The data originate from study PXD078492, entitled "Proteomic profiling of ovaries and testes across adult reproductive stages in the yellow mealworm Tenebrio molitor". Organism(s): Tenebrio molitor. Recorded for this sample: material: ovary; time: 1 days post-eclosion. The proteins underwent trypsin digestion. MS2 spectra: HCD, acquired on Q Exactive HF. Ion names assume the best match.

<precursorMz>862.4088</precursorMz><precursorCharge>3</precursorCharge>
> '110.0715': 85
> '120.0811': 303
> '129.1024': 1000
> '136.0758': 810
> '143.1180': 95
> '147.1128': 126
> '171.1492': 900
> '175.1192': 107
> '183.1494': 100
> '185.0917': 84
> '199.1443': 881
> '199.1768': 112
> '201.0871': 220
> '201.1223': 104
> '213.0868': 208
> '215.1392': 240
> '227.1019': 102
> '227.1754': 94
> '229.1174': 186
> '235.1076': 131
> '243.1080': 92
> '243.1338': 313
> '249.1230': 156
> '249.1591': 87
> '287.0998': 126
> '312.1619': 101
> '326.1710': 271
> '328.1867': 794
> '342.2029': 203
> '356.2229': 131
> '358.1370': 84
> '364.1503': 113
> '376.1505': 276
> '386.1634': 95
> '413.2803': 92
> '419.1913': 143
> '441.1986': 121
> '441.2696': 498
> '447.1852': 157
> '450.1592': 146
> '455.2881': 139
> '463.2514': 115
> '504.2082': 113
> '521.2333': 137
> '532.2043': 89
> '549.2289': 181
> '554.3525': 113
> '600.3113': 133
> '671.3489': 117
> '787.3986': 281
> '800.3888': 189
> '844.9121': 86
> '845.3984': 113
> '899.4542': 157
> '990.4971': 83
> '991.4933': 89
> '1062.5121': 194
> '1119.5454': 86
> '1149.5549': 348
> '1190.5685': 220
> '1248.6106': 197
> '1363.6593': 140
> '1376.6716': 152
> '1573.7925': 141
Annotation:
* 147.1128 = y1
* 463.2514 = y5
* 600.3113 = y6
* 671.3489 = y7
* 800.3888 = y8
* 899.4542 = y9
* 1149.5549 = y11
* 1363.6593 = y13
* 1573.7925 = y15
* 787.3986 = y15(2+)
* 844.9121 = y16(2+)
* 129.1024 = y1-H2O
* 213.0868 = b2-H2O
* 376.1505 = b3-H2O
* 447.1852 = b4-H2O
* 326.1710 = DPL internal
* 328.1867 = LDV internal
* 364.1503 = YAE internal
* 419.1913 = FGVD internal
* 441.1986 = DPLD internal
* 110.0715 = Imm-H
* 120.0811 = Imm-F
* 136.0758 = Imm-Y
Hits:
1. ETYAEFGVDPLDVSYVEAHGTGTK	near certain, 99%
Modifications: none; Precursor error: +3.0 ppm; Matched intensity: 45%; Bonds covered: 10 of 23; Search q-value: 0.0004; Protein match: Fatty acid synthase (GEV33_008741, A0A8J6HG64); Location: 505-528; Taxon: Tenebrio molitor; Observed mass: 2584.205 Da